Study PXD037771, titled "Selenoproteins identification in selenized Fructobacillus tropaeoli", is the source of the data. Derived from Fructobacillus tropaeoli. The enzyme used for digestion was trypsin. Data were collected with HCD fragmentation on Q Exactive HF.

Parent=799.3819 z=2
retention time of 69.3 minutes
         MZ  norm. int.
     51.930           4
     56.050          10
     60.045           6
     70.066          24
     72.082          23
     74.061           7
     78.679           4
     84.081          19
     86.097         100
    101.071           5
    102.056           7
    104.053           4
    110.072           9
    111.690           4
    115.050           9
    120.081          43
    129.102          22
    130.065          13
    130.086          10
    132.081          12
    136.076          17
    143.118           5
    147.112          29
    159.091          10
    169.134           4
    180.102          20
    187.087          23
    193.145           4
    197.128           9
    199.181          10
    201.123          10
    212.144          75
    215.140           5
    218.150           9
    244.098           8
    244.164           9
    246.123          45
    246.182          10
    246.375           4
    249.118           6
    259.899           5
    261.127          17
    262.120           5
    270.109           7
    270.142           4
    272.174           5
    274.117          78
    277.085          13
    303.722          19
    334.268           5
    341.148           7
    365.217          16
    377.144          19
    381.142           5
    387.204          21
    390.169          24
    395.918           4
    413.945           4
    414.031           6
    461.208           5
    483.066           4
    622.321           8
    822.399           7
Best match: SWLM[+15.9949]ELAEEQFAK
Confidence: 99%
Molecular formula: C72H108N16O23S; Mass error: -0.1 ppm; Share of listed intensity explained: 55%; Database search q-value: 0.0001; From protein: 6-phosphogluconate dehydrogenase (FTRO_0030920, A0A3F3H2I4); Residues: 219-231; Species: Fructobacillus tropaeoli; Order not fixed by the main ion series: S1-W2, M4-L6, A7-E8, E9-Q10
Peak annotations: {"86.097": "Imm-L/I", "274.117": "b2", "246.123": "a2", "120.081": "Imm-F", "147.112": "y1", "390.169": "int. LM[+15.9949]E", "129.102": "y1-H2O", "387.204": "b3", "84.081": "Imm-K-NH3", "261.127": "int. LM[+15.9949]", "365.217": "y3", "277.085": "int. M[+15.9949]E", "130.086": "y1-NH3", "201.123": "y2-NH3", "159.091": "Imm-W", "218.150": "y2", "622.321": "y5", "822.399": "y7", "102.056": "Imm-E", "60.045": "a1", "101.071": "Imm-Q", "461.208": "int. M[+15.9949]ELA", "104.053": "Imm-M"}